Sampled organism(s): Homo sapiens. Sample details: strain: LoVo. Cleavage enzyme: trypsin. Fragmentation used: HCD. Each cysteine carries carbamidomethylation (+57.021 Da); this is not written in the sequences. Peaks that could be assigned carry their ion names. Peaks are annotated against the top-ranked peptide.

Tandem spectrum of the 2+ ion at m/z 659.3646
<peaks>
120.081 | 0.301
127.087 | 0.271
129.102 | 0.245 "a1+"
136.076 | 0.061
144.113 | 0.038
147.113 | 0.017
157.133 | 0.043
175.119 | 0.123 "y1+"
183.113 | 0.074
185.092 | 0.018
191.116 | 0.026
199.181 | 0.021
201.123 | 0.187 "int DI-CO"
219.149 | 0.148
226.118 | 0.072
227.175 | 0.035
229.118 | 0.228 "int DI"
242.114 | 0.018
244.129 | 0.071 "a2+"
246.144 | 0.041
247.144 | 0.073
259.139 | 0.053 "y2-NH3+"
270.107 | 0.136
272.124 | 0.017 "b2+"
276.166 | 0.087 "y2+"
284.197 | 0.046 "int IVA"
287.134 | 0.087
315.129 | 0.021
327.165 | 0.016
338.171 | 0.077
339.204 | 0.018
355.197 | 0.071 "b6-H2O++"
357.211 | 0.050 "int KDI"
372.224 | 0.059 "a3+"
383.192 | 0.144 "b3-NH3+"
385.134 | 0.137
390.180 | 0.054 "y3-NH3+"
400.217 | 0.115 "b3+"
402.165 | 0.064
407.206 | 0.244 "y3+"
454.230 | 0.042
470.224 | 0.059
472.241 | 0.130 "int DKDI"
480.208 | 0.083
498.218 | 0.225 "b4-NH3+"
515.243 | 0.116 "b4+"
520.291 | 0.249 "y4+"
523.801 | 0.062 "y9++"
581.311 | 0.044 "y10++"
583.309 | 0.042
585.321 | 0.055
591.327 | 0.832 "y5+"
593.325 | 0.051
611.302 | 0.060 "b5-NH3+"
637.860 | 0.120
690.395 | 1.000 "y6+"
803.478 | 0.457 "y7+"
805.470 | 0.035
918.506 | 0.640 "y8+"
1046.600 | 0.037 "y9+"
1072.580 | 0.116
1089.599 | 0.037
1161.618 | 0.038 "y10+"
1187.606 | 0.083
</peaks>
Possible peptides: {"[+43.0058]-LDKDIVALMTR": "secure, 99%"}
PTMs: carbamylation on the N-terminus | Monoisotopic mass: 1316.7122 Da | Mass error: +1.8 ppm | Share of listed intensity explained: 69% | Bonds covered: 10 of 10 | Protein match: DNA topoisomerase 2-beta (TOP2B, Q02880) | Protein positions: 252-262 | Species: Homo sapiens | Measured neutral mass: 1316.715 Da